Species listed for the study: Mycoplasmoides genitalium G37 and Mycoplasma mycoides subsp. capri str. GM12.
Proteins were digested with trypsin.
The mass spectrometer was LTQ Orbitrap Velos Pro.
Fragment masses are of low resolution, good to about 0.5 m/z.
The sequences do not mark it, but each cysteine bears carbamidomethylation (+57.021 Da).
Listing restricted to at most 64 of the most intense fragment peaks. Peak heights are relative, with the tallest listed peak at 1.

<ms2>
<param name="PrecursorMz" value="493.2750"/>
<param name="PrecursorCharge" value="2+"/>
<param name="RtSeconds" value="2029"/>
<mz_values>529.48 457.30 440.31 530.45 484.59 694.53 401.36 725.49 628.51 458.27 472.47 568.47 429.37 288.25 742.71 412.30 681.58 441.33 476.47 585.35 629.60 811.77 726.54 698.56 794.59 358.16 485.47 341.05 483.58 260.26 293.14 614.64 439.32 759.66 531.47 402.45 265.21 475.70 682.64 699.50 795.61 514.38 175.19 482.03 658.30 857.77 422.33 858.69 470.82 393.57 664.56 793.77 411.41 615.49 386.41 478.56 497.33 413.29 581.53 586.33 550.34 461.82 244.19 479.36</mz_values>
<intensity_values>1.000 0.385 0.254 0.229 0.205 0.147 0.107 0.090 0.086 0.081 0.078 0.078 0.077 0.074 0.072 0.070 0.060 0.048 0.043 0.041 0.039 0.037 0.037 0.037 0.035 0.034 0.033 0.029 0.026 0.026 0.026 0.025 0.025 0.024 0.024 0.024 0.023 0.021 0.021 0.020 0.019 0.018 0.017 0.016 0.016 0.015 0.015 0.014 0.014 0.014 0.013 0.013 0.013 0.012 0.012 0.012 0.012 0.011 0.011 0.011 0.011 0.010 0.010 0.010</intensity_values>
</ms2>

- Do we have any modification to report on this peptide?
  No, none to report.

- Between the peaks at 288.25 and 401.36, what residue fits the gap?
  The separation is 113.11, consistent with leucine or isoleucine (L/I) at residue mass 113.08.

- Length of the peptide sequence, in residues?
  The peptide is 10 residues long.

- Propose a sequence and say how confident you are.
  AGDNVGALLR
Confidence: 99%

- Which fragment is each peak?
  y2 288.25
b4 358.16
y3 401.36
y3 isotope 402.45
b5-H2O 439.32
b5-NH3 440.31
b5-NH3 isotope 441.33
b5 457.30
b5 isotope 458.27
y4 472.47
prec-H2O^2 484.59
y5 529.48
y5 isotope 530.45
b7 585.35
b7 isotope 586.33
y6 628.51
y6 isotope 629.60
b8 698.56
b8 isotope 699.50
y7-NH3 725.49
y7-NH3 isotope 726.54
y7 742.71
b9-NH3 794.59
b9-NH3 isotope 795.61

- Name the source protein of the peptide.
  Elongation factor Tu (tuf, Q6MU81, Mycoplasma mycoides), residues 272 to 281.

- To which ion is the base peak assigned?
  The peak at m/z 529.48 is y5: the last 5 residues (GALLR), charge 1+.